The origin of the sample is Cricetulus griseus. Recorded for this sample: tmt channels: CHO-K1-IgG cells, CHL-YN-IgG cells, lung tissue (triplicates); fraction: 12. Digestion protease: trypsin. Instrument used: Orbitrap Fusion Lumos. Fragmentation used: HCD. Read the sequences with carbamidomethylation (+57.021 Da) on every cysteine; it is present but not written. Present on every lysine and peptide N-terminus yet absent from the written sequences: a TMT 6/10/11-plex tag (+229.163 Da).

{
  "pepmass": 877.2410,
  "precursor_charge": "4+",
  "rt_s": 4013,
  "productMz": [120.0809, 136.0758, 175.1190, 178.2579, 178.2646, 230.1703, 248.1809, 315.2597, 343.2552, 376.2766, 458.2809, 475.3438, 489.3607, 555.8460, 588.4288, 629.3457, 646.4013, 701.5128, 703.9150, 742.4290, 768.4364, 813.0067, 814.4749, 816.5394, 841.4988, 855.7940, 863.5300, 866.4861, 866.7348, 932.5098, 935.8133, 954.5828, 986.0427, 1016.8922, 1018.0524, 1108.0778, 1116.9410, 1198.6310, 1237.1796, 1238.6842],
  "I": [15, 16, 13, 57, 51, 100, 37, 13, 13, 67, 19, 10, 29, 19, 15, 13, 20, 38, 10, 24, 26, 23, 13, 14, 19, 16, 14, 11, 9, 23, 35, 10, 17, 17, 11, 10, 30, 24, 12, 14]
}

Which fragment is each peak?
y1 +K (376.28) | y2 +I (489.36) | y3 +V (588.43) | y4 +L (701.51) | y5 +D (816.54) | y9++ (646.40) | y10++ +D (703.92) | y11++ +E (768.44) | y16++ (1018.05) | y19++ +PYT (1198.63) | y25+++ (1016.89) | b1 +I (343.26) | b2 +D (458.28) | b4 +GN (629.35) | b5 +L (742.43) | b6 +V (841.50) | b7 +I (954.58) | b8++ +R (555.85) | b16++ (986.04) | b18++ +ED (1108.08) | b23+++ (935.81) | a1 (315.26) | immonium Y (136.08) | cleaved tag (230.17)

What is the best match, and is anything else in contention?
IDGNLVIRPYTPVTSDEDRGYVDLVIK
Chance of being right: 0.99

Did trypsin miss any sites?
Missed after R19; count 1.

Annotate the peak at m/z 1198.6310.
m/z 1198.6310 is labelled y19++, which refers to the last 19 residues (PYTPVTSDEDRGYVDLVIK), charge 2+.

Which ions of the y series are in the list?
y1, y2, y3, y4, y5, y9, y10, y11, y16, y19 and y25.